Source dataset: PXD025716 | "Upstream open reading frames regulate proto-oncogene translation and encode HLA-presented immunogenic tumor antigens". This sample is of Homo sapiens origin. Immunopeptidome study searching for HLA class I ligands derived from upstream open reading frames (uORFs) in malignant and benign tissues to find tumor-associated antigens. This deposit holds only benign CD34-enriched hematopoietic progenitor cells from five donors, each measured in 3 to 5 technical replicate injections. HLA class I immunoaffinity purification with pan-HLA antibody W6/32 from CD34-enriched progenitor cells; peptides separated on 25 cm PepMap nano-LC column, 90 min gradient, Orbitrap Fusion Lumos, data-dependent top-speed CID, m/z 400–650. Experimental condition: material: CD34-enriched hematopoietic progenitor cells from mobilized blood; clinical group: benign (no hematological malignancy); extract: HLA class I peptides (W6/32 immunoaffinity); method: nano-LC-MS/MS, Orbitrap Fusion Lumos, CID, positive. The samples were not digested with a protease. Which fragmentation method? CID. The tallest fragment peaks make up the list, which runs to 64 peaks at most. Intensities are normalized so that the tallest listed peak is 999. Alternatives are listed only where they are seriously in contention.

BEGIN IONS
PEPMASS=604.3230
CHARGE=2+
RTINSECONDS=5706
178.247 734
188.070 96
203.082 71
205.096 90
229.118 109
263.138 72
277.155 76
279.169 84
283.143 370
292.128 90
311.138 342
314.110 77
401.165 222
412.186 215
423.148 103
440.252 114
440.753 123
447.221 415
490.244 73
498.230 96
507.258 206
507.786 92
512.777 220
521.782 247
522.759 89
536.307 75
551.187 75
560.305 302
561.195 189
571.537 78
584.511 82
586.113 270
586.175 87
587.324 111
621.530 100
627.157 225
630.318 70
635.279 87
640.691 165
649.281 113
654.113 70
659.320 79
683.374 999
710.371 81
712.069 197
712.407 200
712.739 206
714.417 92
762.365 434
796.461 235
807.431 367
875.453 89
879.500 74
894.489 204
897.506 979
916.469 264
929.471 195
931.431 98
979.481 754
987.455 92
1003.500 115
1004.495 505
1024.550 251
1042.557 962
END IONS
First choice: FYTIFKELF - 99%
Chemical formula: C63H86N10O14; Calculated mass: 1206.6325 Da; Share of listed intensity explained: 41%; Cleavages seen: 6 of 8
Identified fragments: y_2 at 279.169; y_4 at 536.307; y_5 at 683.374; y_6 at 796.461; y_7 at 897.506; b_2 at 311.138; b_3 at 412.186; b_7 at 929.471; b_8 at 1042.557; b_8(2+) at 521.782; y_7-18 at 879.500; y_7-18(2+) at 440.252; b_4-18 at 507.258; b_8-18 at 1024.550; b_8-18(2+) at 512.777; a_2 at 283.143; y_7-18(2+) 13C at 440.753